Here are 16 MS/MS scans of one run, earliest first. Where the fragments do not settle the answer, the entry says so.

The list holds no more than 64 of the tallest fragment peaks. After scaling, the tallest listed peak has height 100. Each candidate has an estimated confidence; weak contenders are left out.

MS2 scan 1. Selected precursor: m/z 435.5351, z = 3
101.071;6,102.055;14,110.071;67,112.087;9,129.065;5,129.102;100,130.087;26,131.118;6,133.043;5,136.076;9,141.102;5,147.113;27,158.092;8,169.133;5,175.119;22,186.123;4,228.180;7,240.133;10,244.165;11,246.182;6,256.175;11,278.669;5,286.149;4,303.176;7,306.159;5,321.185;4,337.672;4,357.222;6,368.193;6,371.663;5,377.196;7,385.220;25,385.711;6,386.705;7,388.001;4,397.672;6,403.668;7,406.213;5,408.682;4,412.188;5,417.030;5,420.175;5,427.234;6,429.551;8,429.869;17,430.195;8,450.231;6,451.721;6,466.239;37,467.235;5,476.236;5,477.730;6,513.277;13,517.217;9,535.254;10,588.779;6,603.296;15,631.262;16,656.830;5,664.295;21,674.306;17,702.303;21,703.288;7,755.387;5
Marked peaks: y1 +R at 175.119, y2 +Q at 303.176, y3 +Y at 466.239, y4 +H at 603.296, y5++ +A at 337.672, b2 +RE at 286.149, b4 +C(+71.04)G at 517.217, b5 +N at 631.262, b6 +A at 702.303, b7++ +H at 420.175, y1-NH3 at 158.092, a6 at 674.306, Imm-Q at 101.071, Imm-E at 102.055, Imm-H at 110.071, Imm-R-NH3 at 112.087, Imm-Y at 136.076
Peptide matches: {"REC(+71.04)GNAHYQR": "likely, 70%", "none of these": "long shot, 30%"}

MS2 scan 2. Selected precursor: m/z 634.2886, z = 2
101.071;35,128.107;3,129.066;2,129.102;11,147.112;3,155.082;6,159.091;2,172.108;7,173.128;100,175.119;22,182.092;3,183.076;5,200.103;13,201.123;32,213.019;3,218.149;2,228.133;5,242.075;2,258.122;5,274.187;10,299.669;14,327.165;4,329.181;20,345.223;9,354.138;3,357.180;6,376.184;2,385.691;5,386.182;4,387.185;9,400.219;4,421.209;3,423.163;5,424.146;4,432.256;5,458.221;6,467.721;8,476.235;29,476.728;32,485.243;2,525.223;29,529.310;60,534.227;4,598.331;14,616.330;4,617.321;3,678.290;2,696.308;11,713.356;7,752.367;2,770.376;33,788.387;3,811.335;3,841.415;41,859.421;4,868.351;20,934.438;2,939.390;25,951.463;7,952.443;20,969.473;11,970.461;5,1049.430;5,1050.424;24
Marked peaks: y1 +R at 175.119, y2 +V at 274.187, y3 +A at 345.223, y4 +S at 432.256, y5 +P at 529.310, y6 +S(+79.97) at 696.308, y7 +D at 811.335, y8 +G at 868.351, y9 +A at 939.390, y10++ +Q at 534.227, b2 +TV at 201.123, b3 +Q at 329.181, b4 +A at 400.219, y6-H3PO4 at 598.331, y6-H2O at 678.290, y6-H3PO4++ at 299.669, y7-H3PO4 at 713.356, y7-H3PO4++ at 357.180, y8-H3PO4 at 770.376, y8-H3PO4++ at 385.691, y9-H3PO4 at 841.415, y9-H3PO4++ at 421.209, y10-H3PO4 at 969.473, y10-H2O at 1049.430, y10-NH3 at 1050.424, y10-H3PO4++ at 485.243, y10-H2O++ at 525.223, a2 at 173.128, internal AG at 129.066, internal QA-CO at 172.108, internal QA at 200.103, internal VQ at 228.133, Imm-Q at 101.071
Peptide matches: {"TVQAGDS(+79.97)PSAVR": "near certain, 99%"}
Modified residues: phosphorylation on S7 | Molecular formula: C48H83N16O22P | Calculated monoisotopic mass: 1266.5605 Da

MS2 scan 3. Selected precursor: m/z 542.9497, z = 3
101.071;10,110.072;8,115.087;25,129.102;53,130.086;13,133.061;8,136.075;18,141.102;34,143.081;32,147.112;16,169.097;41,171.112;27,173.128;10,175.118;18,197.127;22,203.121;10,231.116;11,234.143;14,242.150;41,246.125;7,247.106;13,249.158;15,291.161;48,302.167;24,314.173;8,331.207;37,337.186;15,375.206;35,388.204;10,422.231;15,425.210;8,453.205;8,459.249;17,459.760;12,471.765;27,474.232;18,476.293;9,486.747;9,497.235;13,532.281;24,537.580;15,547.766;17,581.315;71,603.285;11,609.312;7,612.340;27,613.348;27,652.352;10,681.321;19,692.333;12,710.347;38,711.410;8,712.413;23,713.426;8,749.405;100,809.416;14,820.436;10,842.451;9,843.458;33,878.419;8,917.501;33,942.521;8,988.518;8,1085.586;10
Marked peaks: y1 +R at 175.118, y5 at 581.315, y5++ at 291.161, y6 +A at 652.352, y7 +P at 749.405, y7++ at 375.206, y8 +A at 820.436, y9 +P at 917.501, y9++ at 459.249, y11 +PA at 1085.586, b2 +LG at 171.112, b3 +A at 242.150, b9 at 710.347, b6-H2O at 453.205, b9-H2O at 692.333, internal APAP at 337.186, Imm-H at 110.072
Peptide matches: {"LGAGGDAPAPAPAPAHTR": "near certain, 99%"}
Modified residues: none | Molecular formula: C70H111N23O22 | Calculated monoisotopic mass: 1625.8274 Da | Termini: one end was not made by the enzyme

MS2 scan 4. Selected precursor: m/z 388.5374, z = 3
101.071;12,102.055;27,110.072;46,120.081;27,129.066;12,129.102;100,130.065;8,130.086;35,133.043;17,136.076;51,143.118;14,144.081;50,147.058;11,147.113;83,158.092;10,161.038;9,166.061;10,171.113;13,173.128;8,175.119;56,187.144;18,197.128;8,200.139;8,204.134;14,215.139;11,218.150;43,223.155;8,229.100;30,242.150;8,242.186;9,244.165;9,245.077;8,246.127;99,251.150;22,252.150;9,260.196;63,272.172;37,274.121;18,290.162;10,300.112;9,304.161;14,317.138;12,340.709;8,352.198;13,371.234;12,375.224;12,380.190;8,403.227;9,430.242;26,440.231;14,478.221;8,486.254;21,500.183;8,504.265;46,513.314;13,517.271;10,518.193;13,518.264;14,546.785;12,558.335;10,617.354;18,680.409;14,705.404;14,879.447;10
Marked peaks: y1 +R at 175.119, y4 +PGT at 430.242, y5 +K at 558.335, y6 +F at 705.404, y7 +C(+71.04) at 879.447, y7++ at 440.231, y10++ +GGV at 546.785, b2 +AG at 129.066, a2 at 101.071, a3 at 158.092, Imm-F at 120.081
Peptide matches: {"AGGVC(+71.04)FKPGTR": "likely, 75%", "none of these": "long shot, 25%"}

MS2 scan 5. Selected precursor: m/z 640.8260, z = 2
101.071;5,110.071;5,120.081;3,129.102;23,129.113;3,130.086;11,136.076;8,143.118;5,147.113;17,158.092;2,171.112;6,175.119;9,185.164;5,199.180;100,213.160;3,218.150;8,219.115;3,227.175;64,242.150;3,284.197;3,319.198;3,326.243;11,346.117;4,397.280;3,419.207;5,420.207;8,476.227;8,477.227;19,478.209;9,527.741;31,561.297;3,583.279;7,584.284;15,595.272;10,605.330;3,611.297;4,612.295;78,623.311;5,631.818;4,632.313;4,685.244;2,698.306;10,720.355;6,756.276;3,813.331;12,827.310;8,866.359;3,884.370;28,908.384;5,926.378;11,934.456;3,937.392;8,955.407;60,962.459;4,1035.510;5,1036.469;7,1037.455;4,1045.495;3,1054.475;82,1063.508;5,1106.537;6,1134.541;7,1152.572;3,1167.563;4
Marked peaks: y1 +K at 147.113, y2 +A at 218.150, y3 +T at 319.198, y5 +NQ at 561.297, y7 +D(+21.98)D at 813.331, y8 +A at 884.370, y9 +A at 955.407, y9++ at 478.209, y10 +V at 1054.475, y10++ at 527.741, y11 +I at 1167.563, y11++ at 584.284, b2 +LI at 227.175, b3 +V at 326.243, b4 +A at 397.280, b6 +AD(+21.98) at 605.330, b7 +D at 720.355, b9 +NQ at 962.459, b10 +T at 1063.508, b11 +A at 1134.541, y1-H2O at 129.102, y1-NH3 at 130.086, y8-H2O at 866.359, y9-H2O at 937.392, y10-H2O at 1036.469, y10-NH3 at 1037.455, b10-H2O at 1045.495, a2 at 199.180, a9 at 934.456, a10 at 1035.510, prec-H2O++ at 631.818, prec-NH3++ at 632.313, internal VA-CO at 143.118, internal VA at 171.112, internal IV-CO at 185.164, internal IV at 213.160, internal VAA at 242.150, internal IVA at 284.197, Imm-Q at 101.071
Peptide matches: {"LIVAADDNQTAK plus a sodium ion in place of a proton (+21.982 Da), site not determined": "very likely, 90%"}

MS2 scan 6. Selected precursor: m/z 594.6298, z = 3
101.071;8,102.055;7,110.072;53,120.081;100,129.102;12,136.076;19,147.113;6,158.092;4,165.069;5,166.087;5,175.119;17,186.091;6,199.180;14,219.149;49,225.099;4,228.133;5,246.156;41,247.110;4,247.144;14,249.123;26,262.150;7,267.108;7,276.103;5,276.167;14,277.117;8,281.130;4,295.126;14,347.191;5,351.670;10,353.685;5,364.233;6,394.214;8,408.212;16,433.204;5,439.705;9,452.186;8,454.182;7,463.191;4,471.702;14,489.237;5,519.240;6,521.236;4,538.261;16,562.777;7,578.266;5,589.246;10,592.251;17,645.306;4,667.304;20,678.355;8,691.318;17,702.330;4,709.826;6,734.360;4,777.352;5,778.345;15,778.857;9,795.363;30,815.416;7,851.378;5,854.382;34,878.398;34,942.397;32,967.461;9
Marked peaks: y1 +R at 175.119, y2 +A at 246.156, y5 +C(+71.04)GD at 592.251, y6 +V at 691.318, y7 +Y at 854.382, y8 +I at 967.461, y12++ at 645.306, y13++ +E at 709.826, y14+++ +H at 519.240, b3 +LIH at 364.233, b4++ +E at 247.144, b7 +GGA at 678.355, b8 +H at 815.416, b8++ at 408.212, y1-NH3 at 158.092, a2 at 199.180, Imm-E at 102.055, Imm-H at 110.072, Imm-Y at 136.076
Peptide matches: {"LIHEGGAHIYVC(+71.04)GDAR": "toss-up, 60%", "none of these": "toss-up, 40%"}

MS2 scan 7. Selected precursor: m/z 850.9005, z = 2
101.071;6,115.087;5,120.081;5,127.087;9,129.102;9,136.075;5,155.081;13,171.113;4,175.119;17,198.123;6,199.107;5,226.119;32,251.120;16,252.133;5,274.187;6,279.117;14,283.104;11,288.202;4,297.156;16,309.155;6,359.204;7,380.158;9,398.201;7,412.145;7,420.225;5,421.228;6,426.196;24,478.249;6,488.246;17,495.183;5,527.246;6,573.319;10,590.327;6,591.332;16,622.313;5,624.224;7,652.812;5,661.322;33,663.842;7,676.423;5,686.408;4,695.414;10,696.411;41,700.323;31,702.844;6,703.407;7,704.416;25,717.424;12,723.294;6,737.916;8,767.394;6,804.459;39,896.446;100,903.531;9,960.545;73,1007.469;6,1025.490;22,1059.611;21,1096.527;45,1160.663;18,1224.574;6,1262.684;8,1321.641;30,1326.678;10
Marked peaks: y1 +R at 175.119, y3 +SP at 359.204, y4 +E at 488.246, y6 +PD at 700.323, y8 +PV at 896.446, y9 +E at 1025.490, y10 +A at 1096.527, y11 +Q at 1224.574, y12 +P at 1321.641, y12++ at 661.322, b2 +MF at 279.117, y9-H2O at 1007.469, y12-NH3++ at 652.812, y13-H2O++ at 702.844, a2 at 251.120, internal PQA at 297.156, internal TPQA at 398.201, internal PQAE at 426.196, Imm-Q at 101.071, Imm-F at 120.081
Peptide matches: {"MFTPQAEPVPDESPR": "near certain, 99%"}
Modified residues: none | Molecular formula: C74H113N19O25S | Calculated monoisotopic mass: 1699.7876 Da | Termini: one end was not made by the enzyme

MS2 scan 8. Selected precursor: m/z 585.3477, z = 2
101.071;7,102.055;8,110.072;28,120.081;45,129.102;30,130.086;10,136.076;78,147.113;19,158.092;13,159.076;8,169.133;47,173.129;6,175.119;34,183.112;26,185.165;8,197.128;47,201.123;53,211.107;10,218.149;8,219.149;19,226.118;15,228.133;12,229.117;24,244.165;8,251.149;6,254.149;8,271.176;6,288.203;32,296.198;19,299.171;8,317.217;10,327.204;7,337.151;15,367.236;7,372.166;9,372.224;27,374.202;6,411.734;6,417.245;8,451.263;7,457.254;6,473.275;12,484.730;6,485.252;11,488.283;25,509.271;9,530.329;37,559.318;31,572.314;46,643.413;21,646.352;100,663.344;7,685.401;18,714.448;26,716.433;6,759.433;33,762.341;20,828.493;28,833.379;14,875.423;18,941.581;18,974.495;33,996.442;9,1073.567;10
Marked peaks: y1 +K at 147.113, y2 +A at 218.149, y3 +V at 317.217, y5 +GK(+27.99) at 530.329, y6 +L at 643.413, y7 +A at 714.448, y8 +N at 828.493, y9 +L at 941.581, b2 +EV at 229.117, y1-H2O at 129.102, y1-NH3 at 130.086, b2-H2O at 211.107, b5-H2O at 509.271, a1 at 102.055, a2 at 201.123, internal LNA at 299.171, internal VLN at 327.204
Peptide matches: {"EVLNALGK(+27.99)VAK": "very likely, 90%"}
Modified residues: formylation on K8 | Molecular formula: C52H92N14O16 | Calculated monoisotopic mass: 1168.6816 Da

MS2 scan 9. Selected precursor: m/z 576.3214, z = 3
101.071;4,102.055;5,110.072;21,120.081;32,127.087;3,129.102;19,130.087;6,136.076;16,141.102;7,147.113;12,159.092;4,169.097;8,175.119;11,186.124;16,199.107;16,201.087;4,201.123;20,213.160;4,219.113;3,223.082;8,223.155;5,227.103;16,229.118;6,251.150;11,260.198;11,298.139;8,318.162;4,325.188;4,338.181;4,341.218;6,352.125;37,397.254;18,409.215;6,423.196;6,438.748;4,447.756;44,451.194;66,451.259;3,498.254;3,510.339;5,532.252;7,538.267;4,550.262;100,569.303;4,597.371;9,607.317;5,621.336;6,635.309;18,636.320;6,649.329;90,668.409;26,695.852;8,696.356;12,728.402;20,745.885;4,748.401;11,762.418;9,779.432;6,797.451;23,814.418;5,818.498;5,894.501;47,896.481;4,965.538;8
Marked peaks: y1 +K at 147.113, y2 +I at 260.198, y3 +H at 397.254, y4 +I at 510.339, y5 +S at 597.371, y6 +A at 668.409, y7 +E at 797.451, y8 +P at 894.501, y8++ at 447.756, y9 +A at 965.538, b2 +(+27.99)-GH at 223.082, b3 +E at 352.125, b4 +V at 451.194, b5 +V at 550.262, b6 +V at 649.329, b7 +I at 762.418, y1-H2O at 129.102, y1-NH3 at 130.087, y7-H2O at 779.432, y8-H2O++ at 438.748, b5-H2O at 532.252, a4 at 423.196, a6 at 621.336, internal AP-CO at 141.102, internal AP at 169.097, internal PE-CO at 199.107, internal EA at 201.087, internal SI at 201.123, internal VI at 213.160, internal IH-CO at 223.155, internal PE at 227.103, internal EV at 229.118, internal IH at 251.150, internal APE at 298.139, internal SIH at 338.181, internal ASIH at 409.215, internal PEASI at 498.254, internal PEASIH at 635.309, Imm-E at 102.055, Imm-H at 110.072
Peptide matches: {"(+27.99)-GHEVVVIAPEASIHIK": "very likely, 90%"}
Modified residues: formylation on the N-terminus | Molecular formula: C78H127N21O23 | Calculated monoisotopic mass: 1725.9414 Da

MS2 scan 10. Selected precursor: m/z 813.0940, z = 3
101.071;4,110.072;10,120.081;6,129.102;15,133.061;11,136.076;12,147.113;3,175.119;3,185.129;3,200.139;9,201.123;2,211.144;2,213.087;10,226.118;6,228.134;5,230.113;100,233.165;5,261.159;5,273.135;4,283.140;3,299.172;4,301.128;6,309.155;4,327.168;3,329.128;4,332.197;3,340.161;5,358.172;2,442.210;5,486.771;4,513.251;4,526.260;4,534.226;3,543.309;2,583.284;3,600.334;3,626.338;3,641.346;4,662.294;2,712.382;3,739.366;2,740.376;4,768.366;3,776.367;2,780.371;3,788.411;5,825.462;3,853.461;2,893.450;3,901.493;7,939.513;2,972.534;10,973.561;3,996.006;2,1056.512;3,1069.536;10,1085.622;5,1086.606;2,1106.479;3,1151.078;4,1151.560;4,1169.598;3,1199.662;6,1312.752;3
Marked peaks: y1 +N at 133.061, y2 +P at 230.113, y3 +Q at 358.172, b2 +FI at 261.159, b3 +A at 332.197, b7 at 788.411, b8 +I at 901.493, b9 +A at 972.534, b9++ at 486.771, b10 +L at 1085.622, b10++ at 543.309, b11 +N at 1199.662, b11++ at 600.334, b12 +I at 1312.752, y2-NH3 at 213.087, y3-H2O at 340.161, a2 at 233.165, internal IA at 185.129, internal AK at 200.139, internal PQ at 226.118, internal LN at 228.134, internal GPQ at 283.140, internal ALN at 299.172, internal PQT-H2O at 309.155, internal PQT at 327.168, internal PC(+57.02)A at 329.128, internal PC(+57.02)AI at 442.210, internal PC(+57.02)AIA at 513.251, internal PQTAQ at 526.260, internal PC(+57.02)AIAL at 626.338, Imm-Q at 101.071, Imm-F at 120.081
Peptide matches: {"FIAKPC(+57.02)AIALNIQANGPQTAQPN": "near certain, 99%"}
Modified residues: carbamidomethylation on C6 | Molecular formula: C107H173N31O32S | Calculated monoisotopic mass: 2436.2584 Da | Termini: one end was not made by the enzyme

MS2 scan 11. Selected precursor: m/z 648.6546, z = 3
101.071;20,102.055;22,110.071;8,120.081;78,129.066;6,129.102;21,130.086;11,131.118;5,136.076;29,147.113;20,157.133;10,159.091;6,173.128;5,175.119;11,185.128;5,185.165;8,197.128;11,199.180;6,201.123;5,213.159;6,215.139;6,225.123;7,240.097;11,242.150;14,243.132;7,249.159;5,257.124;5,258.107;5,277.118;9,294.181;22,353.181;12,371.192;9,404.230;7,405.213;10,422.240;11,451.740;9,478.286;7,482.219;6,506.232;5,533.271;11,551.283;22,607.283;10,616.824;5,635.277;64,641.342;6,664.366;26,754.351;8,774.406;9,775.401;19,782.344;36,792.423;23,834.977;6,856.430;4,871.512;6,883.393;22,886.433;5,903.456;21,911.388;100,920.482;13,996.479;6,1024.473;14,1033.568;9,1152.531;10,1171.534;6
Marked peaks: y1 +K at 147.113, y2 +F at 294.181, y3 +Q at 422.240, y4 +E at 551.283, y5 +L at 664.366, y6 +Q at 792.423, y7 +Q at 920.482, y8 +L at 1033.568, b4 at 506.232, b5 +E at 635.277, b6 +F at 782.344, b7 +E at 911.388, b8 +L at 1024.473, b9 +Q at 1152.531, y1-H2O at 129.102, y1-NH3 at 130.086, y3-H2O at 404.230, y3-NH3 at 405.213, y4-H2O at 533.271, y6-H2O at 774.406, y6-NH3 at 775.401, y7-NH3 at 903.456, y7-H2O++ at 451.740, a5 at 607.283, a6 at 754.351, a7 at 883.393, a8 at 996.479, internal EL-CO at 215.139, internal EL-H2O at 225.123, internal EQ-H2O at 240.097, internal LQ at 242.150, internal EL at 243.132, internal QQ at 257.124, internal EQ at 258.107, internal EF at 277.118, internal ELQ-H2O at 353.181, internal ELQ at 371.192, Imm-Q at 101.071, Imm-E at 102.055, Imm-F at 120.081
Peptide matches: {"(+27.99)-RFSSEFELQQLEQFK": "long shot, 35%", "RFS(+27.99)SEFELQQLEQFK": "long shot, 25%", "RFSS(+27.99)EFELQQLEQFK": "long shot, 25%", "none of these": "long shot, 15%"}
The doubt is over which residue is modified.

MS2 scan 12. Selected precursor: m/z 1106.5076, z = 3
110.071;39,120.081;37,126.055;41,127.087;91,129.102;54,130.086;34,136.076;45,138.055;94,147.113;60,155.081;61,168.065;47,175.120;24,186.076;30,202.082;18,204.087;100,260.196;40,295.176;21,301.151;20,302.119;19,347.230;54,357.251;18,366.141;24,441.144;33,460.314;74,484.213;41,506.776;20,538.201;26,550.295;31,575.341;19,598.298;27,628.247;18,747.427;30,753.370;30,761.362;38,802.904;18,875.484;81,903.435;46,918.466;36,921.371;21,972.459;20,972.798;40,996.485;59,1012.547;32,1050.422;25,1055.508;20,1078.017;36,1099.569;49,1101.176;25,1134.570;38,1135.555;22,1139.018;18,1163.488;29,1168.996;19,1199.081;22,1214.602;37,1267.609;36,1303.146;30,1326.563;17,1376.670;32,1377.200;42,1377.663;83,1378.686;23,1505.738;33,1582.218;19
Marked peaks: y1 +K at 147.113, y2 +L at 260.196, y3 +S at 347.230, y4 +I at 460.314, y5 +D at 575.341, y7 +TA at 747.427, y9 +GA at 875.484, y10 +H at 1012.547, y10++ at 506.776, y11 +S at 1099.569, y11++ at 550.295, y12 +D at 1214.602, y13 +Y at 1377.663, y14 +Q at 1505.738, y14++ at 753.370, y15++ +V at 802.904, y17++ +SN at 903.435, y19++ +SV at 996.485, y20++ +Y at 1078.017, y21++ +L at 1134.570, y22++ +E at 1199.081, y23++ +H at 1267.609, y24++ +A at 1303.146, y25++ +F at 1376.670, y28++ +PC(+47.98)Y at 1582.218, b2 +GP at 155.081, b8 at 921.371, b10 +EL at 1163.488, b11 +Y at 1326.563, y1-H2O at 129.102, y1-NH3 at 130.086, a2 at 127.087, internal SN at 202.082, internal VSN at 301.151, Imm-H at 110.071, Imm-F at 120.081, Imm-Y at 136.076
Peptide matches: {"GPPC(+47.98)YFAHELYSVSNVQYDSHGATADISLK": "very likely, 85%", "none of these": "long shot, 15%"}
Modified residues: trioxidation on C4 | Molecular formula: C146H213N37O50S | Calculated monoisotopic mass: 3316.4983 Da

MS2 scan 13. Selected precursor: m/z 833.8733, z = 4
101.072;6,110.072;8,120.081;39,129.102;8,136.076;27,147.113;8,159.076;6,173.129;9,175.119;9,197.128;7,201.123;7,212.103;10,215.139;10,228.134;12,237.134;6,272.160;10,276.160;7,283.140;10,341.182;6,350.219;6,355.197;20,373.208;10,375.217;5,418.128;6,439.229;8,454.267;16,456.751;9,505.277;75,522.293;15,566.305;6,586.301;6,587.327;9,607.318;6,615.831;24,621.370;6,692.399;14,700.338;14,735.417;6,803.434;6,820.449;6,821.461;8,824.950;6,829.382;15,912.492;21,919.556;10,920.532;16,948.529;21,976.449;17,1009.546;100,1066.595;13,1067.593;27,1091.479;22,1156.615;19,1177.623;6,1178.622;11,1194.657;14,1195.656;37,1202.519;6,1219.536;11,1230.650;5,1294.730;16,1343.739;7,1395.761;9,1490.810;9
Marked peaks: y1 +R at 175.119, y3 +YT at 439.229, y4 +F at 586.301, y5 +N at 700.338, y6 +E at 829.382, y7 +F at 976.449, y8 +D at 1091.479, y9 +Q at 1219.536, b3 +C(+39.99)HH at 418.128, y9-NH3 at 1202.519, Imm-Q at 101.072, Imm-H at 110.072, Imm-F at 120.081, Imm-Y at 136.076
Peptide matches: {"C(+39.99)HHATEREEQKDFVSLYQDFENFYTR": "long shot, 35%", "none of these": "likely, 65%"}

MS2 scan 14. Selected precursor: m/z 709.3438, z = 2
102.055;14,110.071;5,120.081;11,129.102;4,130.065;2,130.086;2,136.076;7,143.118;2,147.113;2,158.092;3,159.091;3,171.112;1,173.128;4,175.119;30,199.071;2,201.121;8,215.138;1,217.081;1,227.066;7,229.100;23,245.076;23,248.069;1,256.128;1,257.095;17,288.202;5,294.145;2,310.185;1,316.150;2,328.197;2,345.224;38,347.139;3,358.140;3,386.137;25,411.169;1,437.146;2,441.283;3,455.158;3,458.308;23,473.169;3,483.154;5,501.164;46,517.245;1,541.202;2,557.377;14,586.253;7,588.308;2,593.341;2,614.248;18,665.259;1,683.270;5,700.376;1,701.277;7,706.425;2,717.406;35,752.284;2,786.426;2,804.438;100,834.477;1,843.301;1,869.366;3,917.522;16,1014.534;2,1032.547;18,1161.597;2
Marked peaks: y1 +R at 175.119, y2 +I at 288.202, y3 +G at 345.224, y4 +L at 458.308, y5 +V at 557.377, y6 +C(+57.02) at 717.406, y7 +S at 804.438, y8 +L at 917.522, y9 +D at 1032.547, y10 +E at 1161.597, b2 +C(+39.99)L at 257.095, b3 +E at 386.137, b4 +D at 501.164, b5 +L at 614.248, b6 +S at 701.277, y1-NH3 at 158.092, y3-NH3 at 328.197, y4-NH3 at 441.283, y6-NH3 at 700.376, y7-H2O at 786.426, y9-H2O at 1014.534, b4-H2O at 483.154, b6-H2O at 683.270, b7-H2O at 843.301, a2 at 229.100, a3 at 358.140, a4 at 473.169, a5 at 586.253, internal LG-CO at 143.118, internal LG at 171.112, internal LS-CO at 173.128, internal LS at 201.121, internal ED-CO at 217.081, internal ED-H2O at 227.066, internal ED at 245.076, internal SC(+57.02) at 248.069, internal DLS at 316.150, internal SC(+57.02)V at 347.139, Imm-E at 102.055
Peptide matches: {"C(+39.99)LEDLSC(+57.02)VLGIR": "likely, 75%", "none of these": "long shot, 25%"}

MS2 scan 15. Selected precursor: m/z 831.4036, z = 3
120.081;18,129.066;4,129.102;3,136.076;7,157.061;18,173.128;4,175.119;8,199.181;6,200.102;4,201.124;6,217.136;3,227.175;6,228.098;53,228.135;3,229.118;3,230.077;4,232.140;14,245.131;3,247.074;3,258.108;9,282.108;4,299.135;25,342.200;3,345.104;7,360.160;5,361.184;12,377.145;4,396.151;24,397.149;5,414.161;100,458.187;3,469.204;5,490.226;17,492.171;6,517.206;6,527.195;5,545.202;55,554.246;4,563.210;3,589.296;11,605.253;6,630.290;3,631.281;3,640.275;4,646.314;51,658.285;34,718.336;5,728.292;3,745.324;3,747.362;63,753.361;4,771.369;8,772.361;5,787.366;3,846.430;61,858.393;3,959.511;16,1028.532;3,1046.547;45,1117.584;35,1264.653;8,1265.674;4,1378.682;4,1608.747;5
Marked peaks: y1 +R at 175.119, y2 +G at 232.140, y3 +E at 361.184, y4 +E at 490.226, y5 +V at 589.296, y6 +G at 646.314, y7 +T at 747.362, y8 +V at 846.430, y9 +I at 959.511, y10 +S at 1046.547, y11 +A at 1117.584, y12 +F at 1264.653, y15 +DDN at 1608.747, b1 +(+27.99)-Q at 157.061, b2 +A at 228.098, b3 +A at 299.135, b4 +D at 414.161, b5 +M at 545.202, b6 +I at 658.285, b7 +L at 771.369, y10-H2O at 1028.532, b3-NH3 at 282.108, b4-H2O at 396.151, b5-H2O at 527.195, b6-H2O at 640.275, b7-H2O at 753.361, a1 at 129.066, a2 at 200.102, a5 at 517.206, a6 at 630.290, internal SI-CO at 173.128, internal IL-CO at 199.181, internal SI at 201.124, internal MI-CO at 217.136, internal IL at 227.175, internal LD at 229.118, internal DN at 230.077, internal MI at 245.131, internal DM at 247.074, internal AAD at 258.108, internal LLD at 342.200, internal DDN at 345.104, internal DMI at 360.160, internal DNF at 377.145, internal LDDN at 458.187, internal DDNF at 492.171, Imm-F at 120.081
Peptide matches: {"(+27.99)-QAADMILLDDNFASIVTGVEEGR": "very likely, 90%"}
Modified residues: formylation on the N-terminus | Molecular formula: C106H170N28O39S | Calculated monoisotopic mass: 2491.1901 Da

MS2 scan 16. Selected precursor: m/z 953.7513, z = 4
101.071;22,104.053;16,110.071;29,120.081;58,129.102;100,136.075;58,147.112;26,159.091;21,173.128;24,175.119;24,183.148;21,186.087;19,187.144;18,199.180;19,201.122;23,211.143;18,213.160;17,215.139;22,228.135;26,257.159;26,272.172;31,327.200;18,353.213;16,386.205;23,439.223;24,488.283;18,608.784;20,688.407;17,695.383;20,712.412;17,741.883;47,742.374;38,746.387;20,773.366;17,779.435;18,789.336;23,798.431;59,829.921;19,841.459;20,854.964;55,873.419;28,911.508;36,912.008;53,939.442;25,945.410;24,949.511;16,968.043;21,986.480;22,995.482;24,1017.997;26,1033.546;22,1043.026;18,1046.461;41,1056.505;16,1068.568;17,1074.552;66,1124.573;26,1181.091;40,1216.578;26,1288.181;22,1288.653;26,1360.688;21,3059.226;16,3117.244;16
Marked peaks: y1 +R at 175.119, y6 at 789.336, y8 +GV at 945.410, y9 +T at 1046.461, y11 +GL at 1216.578, y11++ at 608.784, y14++ +TLD at 773.366, y15++ +L at 829.921, y16++ +S at 873.419, y18++ +LM at 995.482, b14++ at 741.883, b15++ +L at 798.431, b16++ +L at 854.964, b17++ +L at 911.508, b18++ +L at 968.043, y18-H2O++ at 986.480, y19-H2O++ at 1043.026, b2-NH3 at 211.143, b20-NH3++ at 1068.568, Imm-Q at 101.071, Imm-M at 104.053, Imm-H at 110.071, Imm-F at 120.081, b17++ isotope at 912.008
Peptide matches: {"KVVGIEEHTVGFGELLLLMSLTLDGLTGVSQDHM(+15.99)R at M+1": "very likely, 85%", "none of these": "long shot, 15%"}
Modified residues: oxidation on M34 | Molecular formula: C167H276N44O53S2 | Calculated monoisotopic mass: 3809.9696 Da

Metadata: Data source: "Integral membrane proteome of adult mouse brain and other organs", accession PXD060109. This one is from Mus musculus. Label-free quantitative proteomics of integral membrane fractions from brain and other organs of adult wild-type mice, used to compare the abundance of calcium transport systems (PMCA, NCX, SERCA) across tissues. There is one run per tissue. Proteins were subjected to digestion with trypsin.